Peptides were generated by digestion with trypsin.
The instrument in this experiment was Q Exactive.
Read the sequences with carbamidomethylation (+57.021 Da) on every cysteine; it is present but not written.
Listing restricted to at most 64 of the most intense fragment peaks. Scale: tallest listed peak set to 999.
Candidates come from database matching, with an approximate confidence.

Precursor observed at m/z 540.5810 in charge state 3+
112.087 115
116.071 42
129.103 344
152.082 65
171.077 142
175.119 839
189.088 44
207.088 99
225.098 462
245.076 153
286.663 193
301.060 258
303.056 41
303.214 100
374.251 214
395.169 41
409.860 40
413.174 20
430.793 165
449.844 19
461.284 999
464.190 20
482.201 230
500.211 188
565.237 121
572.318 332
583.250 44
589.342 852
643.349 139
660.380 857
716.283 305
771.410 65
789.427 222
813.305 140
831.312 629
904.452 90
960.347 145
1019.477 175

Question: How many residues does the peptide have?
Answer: The peptide is 15 residues long.

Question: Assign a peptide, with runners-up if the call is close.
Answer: HSTSSTDDEAQSAKR [confident]

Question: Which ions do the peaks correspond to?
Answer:
immonium R-NH3: 112.087
internal-ST-H2O: 171.077
y1: 175.119
internal-ST: 189.088
b2-H2O: 207.088
b2: 225.098
internal-DE: 245.076
y5-NH3++: 286.663
y2: 303.214
y3: 374.251
b4-H2O: 395.169
b4: 413.174
y4: 461.284
b5-H2O: 482.201
b5: 500.211
y5-NH3: 572.318
b6-H2O: 583.250
y5: 589.342
y6-NH3: 643.349
y6: 660.380
b7: 716.283
y7-H2O: 771.410
y7: 789.427
b8-H2O: 813.305
b8: 831.312
y8: 904.452
b9: 960.347
y9: 1019.477

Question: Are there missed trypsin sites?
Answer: Count: 1. Location: after K14.

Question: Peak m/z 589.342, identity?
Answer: The signal at m/z 589.342 is annotated y5: the last 5 residues (QSAKR), charge 1+.

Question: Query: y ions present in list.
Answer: y1, y2, y3, y4, y5, y6, y7, y8 and y9.

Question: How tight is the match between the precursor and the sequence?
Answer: Calculated m/z 540.5800 implies an error of +1.8 ppm.